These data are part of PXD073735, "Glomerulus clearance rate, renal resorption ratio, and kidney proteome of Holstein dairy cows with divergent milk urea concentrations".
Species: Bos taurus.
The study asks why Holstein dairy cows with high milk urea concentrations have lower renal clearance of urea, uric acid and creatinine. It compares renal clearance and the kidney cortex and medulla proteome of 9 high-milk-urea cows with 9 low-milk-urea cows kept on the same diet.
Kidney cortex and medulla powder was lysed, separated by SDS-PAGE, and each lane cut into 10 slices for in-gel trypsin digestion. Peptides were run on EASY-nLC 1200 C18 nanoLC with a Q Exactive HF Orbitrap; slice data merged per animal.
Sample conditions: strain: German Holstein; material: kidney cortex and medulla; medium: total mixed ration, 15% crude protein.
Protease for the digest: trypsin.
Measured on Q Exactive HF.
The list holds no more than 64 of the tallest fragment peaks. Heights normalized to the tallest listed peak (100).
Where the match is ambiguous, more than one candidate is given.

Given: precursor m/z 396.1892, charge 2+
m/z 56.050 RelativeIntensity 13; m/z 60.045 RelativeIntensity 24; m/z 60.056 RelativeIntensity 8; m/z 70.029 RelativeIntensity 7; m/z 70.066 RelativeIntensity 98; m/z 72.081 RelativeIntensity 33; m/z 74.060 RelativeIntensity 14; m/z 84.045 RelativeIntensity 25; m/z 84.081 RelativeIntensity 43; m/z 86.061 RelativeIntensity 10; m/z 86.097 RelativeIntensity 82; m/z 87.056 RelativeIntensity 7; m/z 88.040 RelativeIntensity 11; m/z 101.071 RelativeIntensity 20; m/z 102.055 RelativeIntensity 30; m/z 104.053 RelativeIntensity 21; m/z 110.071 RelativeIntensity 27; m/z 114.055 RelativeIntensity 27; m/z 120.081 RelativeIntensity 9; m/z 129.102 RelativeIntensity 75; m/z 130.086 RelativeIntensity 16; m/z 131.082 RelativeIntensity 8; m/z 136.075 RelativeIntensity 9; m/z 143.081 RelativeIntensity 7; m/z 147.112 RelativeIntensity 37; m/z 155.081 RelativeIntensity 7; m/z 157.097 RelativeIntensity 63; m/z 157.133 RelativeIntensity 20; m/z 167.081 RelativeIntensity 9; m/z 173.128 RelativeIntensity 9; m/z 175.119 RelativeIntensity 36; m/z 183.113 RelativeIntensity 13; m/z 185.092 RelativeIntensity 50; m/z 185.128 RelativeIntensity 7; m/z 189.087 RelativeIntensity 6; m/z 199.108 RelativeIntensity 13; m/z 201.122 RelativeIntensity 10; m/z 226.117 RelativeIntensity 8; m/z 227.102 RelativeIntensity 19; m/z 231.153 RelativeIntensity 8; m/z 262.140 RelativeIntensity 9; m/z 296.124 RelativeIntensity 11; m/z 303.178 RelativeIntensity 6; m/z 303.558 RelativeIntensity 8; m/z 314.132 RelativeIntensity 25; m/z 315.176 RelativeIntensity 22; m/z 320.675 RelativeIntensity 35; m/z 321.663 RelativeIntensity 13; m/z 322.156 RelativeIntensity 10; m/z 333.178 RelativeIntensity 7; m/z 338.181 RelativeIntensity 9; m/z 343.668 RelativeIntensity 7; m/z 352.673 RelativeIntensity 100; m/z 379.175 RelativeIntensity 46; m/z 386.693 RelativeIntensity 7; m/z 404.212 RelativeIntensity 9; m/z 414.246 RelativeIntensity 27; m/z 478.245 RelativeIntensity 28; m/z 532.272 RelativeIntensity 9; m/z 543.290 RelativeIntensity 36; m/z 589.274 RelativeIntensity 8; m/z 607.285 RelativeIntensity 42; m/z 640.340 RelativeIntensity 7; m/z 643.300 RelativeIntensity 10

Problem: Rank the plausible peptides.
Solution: SPEVGM[Oxidation]R [near certain, 99%]

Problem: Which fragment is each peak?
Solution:
| m/z | ion |
|---|---|
| 352.67 | y_6(2+) |
| 70.07 | immonium P |
| 157.10 | a_2 |
| 185.09 | b_2 |
| 379.18 | y_3 |
| 607.29 | y_5 |
| 175.12 | y_1 |
| 543.29 | y_5-64 |
| 320.68 | y_6-64(2+) |
| 72.08 | immonium V |
| 102.06 | immonium E |
| 478.25 | y_4 |
| 414.25 | y_4-64 |
| 84.05 | immonium E-18 |
| 314.13 | b_3 |
| 60.05 | a_1 |
| 315.18 | y_3-64 |
| 104.05 | immonium M |
| 227.10 | int(PE) |
| 199.11 | int(PE-28) |
| 296.12 | b_3-18 |
| 322.16 | y_2 |
| 167.08 | b_2-18 |
| 589.27 | y_5-18 |
| 343.67 | y_6-18(2+) |
| 640.34 | y_6-64 |

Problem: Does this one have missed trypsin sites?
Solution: Zero.

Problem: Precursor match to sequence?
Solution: Expected m/z 396.1894; deviation -0.6 ppm.

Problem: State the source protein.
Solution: Stalled ribosome sensor GCN1 (GCN1, A0A3Q1N191), residues 2176 to 2182; it is shared, with other genes numbering 1.